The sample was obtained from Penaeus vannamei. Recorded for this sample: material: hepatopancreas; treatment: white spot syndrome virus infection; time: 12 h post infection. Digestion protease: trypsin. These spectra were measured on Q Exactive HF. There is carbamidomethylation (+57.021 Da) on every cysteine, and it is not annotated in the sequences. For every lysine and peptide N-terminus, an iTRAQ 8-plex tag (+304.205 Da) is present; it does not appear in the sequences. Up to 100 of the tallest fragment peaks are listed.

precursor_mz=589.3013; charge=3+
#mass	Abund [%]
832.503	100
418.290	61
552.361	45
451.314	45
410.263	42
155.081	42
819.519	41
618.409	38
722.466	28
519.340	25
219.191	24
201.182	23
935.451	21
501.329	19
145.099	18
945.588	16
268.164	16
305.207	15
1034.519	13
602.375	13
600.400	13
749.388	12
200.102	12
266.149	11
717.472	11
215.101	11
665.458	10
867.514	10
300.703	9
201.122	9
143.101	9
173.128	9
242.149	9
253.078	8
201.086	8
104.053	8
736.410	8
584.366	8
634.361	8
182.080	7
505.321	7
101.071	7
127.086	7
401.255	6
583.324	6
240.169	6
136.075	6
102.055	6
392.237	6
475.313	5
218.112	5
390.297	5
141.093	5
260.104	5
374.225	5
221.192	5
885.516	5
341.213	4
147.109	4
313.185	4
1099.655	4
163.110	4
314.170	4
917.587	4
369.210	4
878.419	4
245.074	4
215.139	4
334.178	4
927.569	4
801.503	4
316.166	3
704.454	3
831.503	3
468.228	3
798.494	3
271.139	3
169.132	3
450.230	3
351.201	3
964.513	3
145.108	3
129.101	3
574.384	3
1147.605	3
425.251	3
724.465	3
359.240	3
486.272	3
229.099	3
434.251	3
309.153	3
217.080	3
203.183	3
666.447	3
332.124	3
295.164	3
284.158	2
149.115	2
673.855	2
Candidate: SLEDEGVLQAAMQA, high
PTMs: only the fixed ones
Theoretical neutral mass: 1764.8871 Da
Explained intensity: 13%
Bonds covered: 9 of 13
Protein match: Putative xanthine dehydrogenase-like (C7M84_017828, A0A3R7LTW6)
Location: 1285-1298
Protein's organism: Penaeus vannamei
Precursor neutral mass: 1764.882 Da
Peak identities:
935.451  b(6)+
305.207  cleaved tag
1034.519  b(7)+
749.388  b(4)+
200.102  y(2)-H2O+
201.086  y(2)-NH3+
104.053  M immonium
634.361  b(3)+
505.321  b(2)+
101.071  Q immonium
102.055  E immonium
392.237  b(1)+
218.112  y(2)+
878.419  b(5)+
1147.605  b(8)+
332.124  y(3)-NH3+